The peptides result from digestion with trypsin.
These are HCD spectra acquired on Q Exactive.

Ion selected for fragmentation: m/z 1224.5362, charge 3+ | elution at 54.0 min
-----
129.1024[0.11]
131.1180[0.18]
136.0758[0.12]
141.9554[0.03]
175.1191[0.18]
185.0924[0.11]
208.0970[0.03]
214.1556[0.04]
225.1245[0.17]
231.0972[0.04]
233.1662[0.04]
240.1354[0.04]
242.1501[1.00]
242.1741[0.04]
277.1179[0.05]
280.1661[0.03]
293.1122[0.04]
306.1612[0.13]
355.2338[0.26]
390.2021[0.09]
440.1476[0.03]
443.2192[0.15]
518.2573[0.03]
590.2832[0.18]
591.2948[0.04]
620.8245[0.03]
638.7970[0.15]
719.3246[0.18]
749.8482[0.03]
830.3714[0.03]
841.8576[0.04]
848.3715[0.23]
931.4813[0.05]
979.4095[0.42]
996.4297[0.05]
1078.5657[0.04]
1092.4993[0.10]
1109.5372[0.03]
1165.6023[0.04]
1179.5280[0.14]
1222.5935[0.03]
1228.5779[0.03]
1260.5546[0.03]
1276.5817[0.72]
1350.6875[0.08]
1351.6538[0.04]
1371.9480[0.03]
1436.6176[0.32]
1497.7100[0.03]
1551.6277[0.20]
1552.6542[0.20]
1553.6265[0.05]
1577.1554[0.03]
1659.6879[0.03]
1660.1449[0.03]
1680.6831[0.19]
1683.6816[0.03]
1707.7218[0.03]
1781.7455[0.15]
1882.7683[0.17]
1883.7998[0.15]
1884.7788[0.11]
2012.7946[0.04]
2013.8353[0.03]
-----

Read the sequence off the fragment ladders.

The precursor has m/z 1224.5362 and charge 3+, which gives a neutral mass of 3670.587 Da.

y series, C-terminal end first, starting from the mass of water plus a proton (19.018):
y1 175.1191: +156.1013 = R
y2 306.1612: +131.0421 = M
y3 443.2192: +137.0580 = H
y4 590.2832: +147.0640 = F
y5 719.3246: +129.0414 = tentatively E
y6 848.3715: +129.0469 = E
y7 979.4095: +131.0380 = M
y8 1092.4993: +113.0898 = L/I
y9 1179.5280: +87.0287 = S
y10 1276.5817: +97.0537 = P
y11 1436.6176: +160.0359 = C(+57.02)
y12 1551.6277: +115.0101 = D
y13 1680.6831: +129.0554 = E
y14 1781.7455: +101.0624 = T
How far from the last y ion to MH+? 1889.85 = a gap, not read here

The b ions, taken from the N-terminus, build up from a proton (1.007):
b2 242.1501: +241.1428 = a gap consistent with L/I + Q
b3 355.2338: +113.0837 = L/I
b ion 931.4813: +576.2475 = a gap, not read here
b ion 1078.5657: +147.0844 = F
b ion 1165.6023: +87.0366 = S
b ion 1350.6875: +185.0852 = a gap consistent with A + N, or G + Q
b ion 1497.7100: +147.0225 = M(+15.99)

The complement of y 1781.7455 lies 393.15 from b 1497.7100: a gap, not read here

Combined: <241.1428>L<576.2475>FS<185.0852>M(ox)<393.15>TEDC(cam)PSLME<129.0414>FHMR. These steps give only the mass of each gap. Any L could be I.

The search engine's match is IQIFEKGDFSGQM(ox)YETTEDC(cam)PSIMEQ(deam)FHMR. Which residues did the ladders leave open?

241.1428: IQ, 241.143 by calculation
576.2475: FEKGD, 576.254 by calculation
185.0852: GQ, 185.080 by calculation
393.15: YET, 393.154 by calculation
129.0414: Q(deam), 129.043 by calculation
Its calculated mass is 3670.572 Da, and the precursor gives 3670.587.

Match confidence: 0.99
Fragment matches: 175.1191 = y1+, 306.1612 = y2+, 443.2192 = y3+, 590.2832 = y4+, 719.3246 = y5+, 848.3715 = y6+, 979.4095 = y7+, 1092.4993 = y8+, 1179.5280 = y9+, 1276.5817 = y10+, 638.7970 = y10++, 1436.6176 = y11+, 1551.6277 = y12+, 1680.6831 = y13+, 1781.7455 = y14+, 1882.7683 = y15+, 242.1501 = b2+, 355.2338 = b3+, 931.4813 = b8+, 1078.5657 = b9+, 1165.6023 = b10+, 1222.5935 = b11+, 1350.6875 = b12+, 1497.7100 = b13+, 830.3714 = y6-H2O+, 1577.1554 = y26-NH3++, 225.1245 = b2-NH3+, 214.1556 = a2+, 185.0924 = int PS, 231.0972 = int ET, 277.1179 = int FE, 293.1122 = int YE, 390.2021 = int IFE, 440.1476 = int M(ox)YE, 518.2573 = int QIFE, 136.0758 = immonium Y